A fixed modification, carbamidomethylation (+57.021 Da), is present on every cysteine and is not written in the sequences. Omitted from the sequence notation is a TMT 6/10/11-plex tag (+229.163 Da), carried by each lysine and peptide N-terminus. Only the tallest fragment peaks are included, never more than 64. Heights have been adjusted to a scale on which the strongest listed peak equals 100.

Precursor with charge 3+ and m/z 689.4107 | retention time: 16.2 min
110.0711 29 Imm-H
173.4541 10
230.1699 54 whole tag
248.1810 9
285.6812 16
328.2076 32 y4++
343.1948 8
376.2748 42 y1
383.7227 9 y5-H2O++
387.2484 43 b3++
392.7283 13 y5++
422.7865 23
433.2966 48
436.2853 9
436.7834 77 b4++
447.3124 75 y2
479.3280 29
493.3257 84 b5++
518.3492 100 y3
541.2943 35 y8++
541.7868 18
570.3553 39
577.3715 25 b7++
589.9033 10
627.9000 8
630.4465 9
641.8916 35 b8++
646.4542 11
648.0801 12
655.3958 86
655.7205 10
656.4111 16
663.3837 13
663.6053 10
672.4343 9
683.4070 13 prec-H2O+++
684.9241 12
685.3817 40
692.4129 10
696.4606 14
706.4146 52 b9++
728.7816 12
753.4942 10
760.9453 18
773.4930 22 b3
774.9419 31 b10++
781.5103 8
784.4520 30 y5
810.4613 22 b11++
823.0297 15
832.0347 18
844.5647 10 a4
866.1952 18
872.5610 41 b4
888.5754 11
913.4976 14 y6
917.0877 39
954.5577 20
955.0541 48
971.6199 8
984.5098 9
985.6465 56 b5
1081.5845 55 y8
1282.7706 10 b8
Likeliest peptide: GKEVIPAEEHAAK (very high, 99%)
Modifications: only the fixed ones; Calculated monoisotopic mass: 2065.2140 Da; Bond coverage: 9 of 12; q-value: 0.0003; Observed mass: 2065.210 Da; Order not fixed by the main ion series: G1-E3, P6-A7

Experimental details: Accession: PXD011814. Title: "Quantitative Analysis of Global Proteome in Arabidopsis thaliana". Material from Arabidopsis thaliana was analysed. Experimental condition: material: seedling. The proteins underwent trypsin digestion. Run on Q Exactive, fragmented with HCD.